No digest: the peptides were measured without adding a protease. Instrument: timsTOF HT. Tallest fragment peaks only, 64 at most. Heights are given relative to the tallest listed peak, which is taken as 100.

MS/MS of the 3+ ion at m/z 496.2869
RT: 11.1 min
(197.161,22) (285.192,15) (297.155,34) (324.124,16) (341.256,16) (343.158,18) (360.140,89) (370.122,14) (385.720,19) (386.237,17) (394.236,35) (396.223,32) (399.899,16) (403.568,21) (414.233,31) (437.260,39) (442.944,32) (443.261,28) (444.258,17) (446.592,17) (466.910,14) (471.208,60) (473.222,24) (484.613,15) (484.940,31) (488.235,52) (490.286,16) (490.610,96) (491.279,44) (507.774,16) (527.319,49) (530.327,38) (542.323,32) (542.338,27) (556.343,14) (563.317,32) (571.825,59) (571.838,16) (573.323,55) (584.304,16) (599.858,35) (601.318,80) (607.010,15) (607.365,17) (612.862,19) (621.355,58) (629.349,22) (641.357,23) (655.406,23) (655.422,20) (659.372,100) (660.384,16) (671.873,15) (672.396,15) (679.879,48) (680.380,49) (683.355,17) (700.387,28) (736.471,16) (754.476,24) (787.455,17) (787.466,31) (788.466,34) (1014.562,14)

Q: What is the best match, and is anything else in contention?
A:
  KTEEIVKEGKVLN, 99%

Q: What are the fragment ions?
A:
285.192 → int GKV
341.256 → int IVK
360.140 → int TEE
385.720 → y7-NH3²⁺
394.236 → y7²⁺
414.233 → int VKEG
443.261 → int KEGK
471.208 → b4-NH3
473.222 → int TEEI
488.235 → b4
490.286 → precursor-H2O³⁺
490.610 → precursor-NH3³⁺
507.774 → b9²⁺
530.327 → y5
563.317 → b10-NH3²⁺
571.825 → b10²⁺
573.323 → a5
601.318 → b5
621.355 → b11²⁺
629.349 → y11²⁺
641.357 → y6-H2O
659.372 → y6
672.396 → a6
679.879 → y12²⁺
680.380 → y12²⁺+i
683.355 → b6-NH3
700.387 → b6
787.466 → y7

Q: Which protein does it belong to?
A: Acyl-coenzyme A diphosphatase NUDT19 (Nudt19, P11930), residues 307 to 319.

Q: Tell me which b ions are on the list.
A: b4, b5, b6, b9, b10 and b11.